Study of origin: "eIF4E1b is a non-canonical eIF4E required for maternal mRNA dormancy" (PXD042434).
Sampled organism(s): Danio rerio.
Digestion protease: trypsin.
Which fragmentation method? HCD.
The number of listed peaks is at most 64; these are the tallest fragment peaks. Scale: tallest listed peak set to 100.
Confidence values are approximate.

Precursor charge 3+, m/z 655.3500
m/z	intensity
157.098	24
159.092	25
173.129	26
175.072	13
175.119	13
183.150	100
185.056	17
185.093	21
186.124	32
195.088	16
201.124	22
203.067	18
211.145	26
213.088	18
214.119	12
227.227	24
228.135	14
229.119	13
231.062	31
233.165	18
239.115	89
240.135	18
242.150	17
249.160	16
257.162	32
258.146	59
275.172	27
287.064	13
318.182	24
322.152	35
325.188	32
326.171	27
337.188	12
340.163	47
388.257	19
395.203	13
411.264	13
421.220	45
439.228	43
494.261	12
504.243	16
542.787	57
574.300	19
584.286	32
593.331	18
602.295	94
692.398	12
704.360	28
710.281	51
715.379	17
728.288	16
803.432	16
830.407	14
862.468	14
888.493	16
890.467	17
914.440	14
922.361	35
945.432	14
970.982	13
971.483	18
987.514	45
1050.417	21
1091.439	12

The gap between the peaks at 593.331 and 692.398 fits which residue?
Measured gap 99.067 versus residue mass 99.068: a match to valine (V).

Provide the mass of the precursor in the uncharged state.
The neutral mass is 1963.028 Da, from (m/z − 1.00728) × 3.

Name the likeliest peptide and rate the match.
LPDIPGVTSPPSVTVNNEK [99%]

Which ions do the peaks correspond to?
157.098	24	?
159.092	25	?
173.129	26	?
175.072	13	?
175.119	13	?
183.150	100	a2
185.056	17	?
185.093	21	?
186.124	32	?
195.088	16	?
201.124	22	?
203.067	18	?
211.145	26	b2
213.088	18	?
214.119	12	?
227.227	24	?
228.135	14	?
229.119	13	?
231.062	31	?
233.165	18	?
239.115	89	?
240.135	18	?
242.150	17	?
249.160	16	?
257.162	32	?
258.146	59	y2-H2O
275.172	27	?
287.064	13	?
318.182	24	?
322.152	35	?
325.188	32	?
326.171	27	b3
337.188	12	?
340.163	47	?
388.257	19	?
395.203	13	?
411.264	13	?
421.220	45	?
439.228	43	?
494.261	12	y9++
504.243	16	y4
542.787	57	y10++
574.300	19	?
584.286	32	?
593.331	18	b6
602.295	94	?
692.398	12	b7
704.360	28	y6
710.281	51	?
715.379	17	?
728.288	16	?
803.432	16	y7
830.407	14	?
862.468	14	b9-H2O
888.493	16	?
890.467	17	y8
914.440	14	?
922.361	35	?
945.432	14	?
970.982	13	?
971.483	18	?
987.514	45	y9
1050.417	21	?
1091.439	12	?

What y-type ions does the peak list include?
y4, y6, y7, y8, y9 and y10.